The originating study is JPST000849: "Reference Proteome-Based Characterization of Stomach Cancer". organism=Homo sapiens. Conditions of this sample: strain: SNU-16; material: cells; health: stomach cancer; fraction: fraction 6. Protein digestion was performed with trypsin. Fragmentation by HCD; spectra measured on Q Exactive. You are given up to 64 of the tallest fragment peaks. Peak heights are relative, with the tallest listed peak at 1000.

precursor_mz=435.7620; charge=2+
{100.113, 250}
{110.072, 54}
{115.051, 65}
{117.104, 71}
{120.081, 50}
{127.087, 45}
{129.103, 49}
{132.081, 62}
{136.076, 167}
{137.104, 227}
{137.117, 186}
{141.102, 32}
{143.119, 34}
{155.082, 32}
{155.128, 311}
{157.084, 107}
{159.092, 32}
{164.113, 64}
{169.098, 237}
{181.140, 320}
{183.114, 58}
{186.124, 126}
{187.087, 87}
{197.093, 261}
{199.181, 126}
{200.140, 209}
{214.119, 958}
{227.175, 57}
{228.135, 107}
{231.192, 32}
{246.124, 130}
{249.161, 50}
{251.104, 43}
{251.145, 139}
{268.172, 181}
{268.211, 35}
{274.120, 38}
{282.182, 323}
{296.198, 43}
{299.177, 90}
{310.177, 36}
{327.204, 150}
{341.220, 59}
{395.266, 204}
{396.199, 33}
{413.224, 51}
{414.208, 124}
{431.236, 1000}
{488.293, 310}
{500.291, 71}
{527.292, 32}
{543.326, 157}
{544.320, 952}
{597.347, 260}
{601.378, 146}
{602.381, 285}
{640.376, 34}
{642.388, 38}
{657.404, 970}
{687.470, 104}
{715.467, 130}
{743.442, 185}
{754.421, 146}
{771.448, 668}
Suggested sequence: VNLLYSR(+6.02)
Estimated probability: 99%
Precursor error: +3.2 ppm; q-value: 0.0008; Protein: Delta(3,5)-Delta(2,4)-dienoyl-CoA isomerase, mitochondrial (ECH1, Q13011); Residues whose order the peaks leave open: none
Fragment assignments:
431.24 → y3
657.40 → y5
214.12 → b2
544.32 → y4
771.45 → y6
181.14 → y1
197.09 → b2-NH3
200.14 → int(NL-CO)
268.17 → y2
136.08 → immonium Y
327.20 → b3
754.42 → y6-NH3
251.15 → y2-NH3
186.12 → a2
199.18 → int(LL-CO)
414.21 → y3-NH3
228.14 → int(NL)
164.11 → y1-NH3
341.22 → int(NLL)
227.18 → int(LL)
413.22 → y3-H2O
251.10 → int(YS)
310.18 → b3-NH3
640.38 → y5-NH3
527.29 → y4-NH3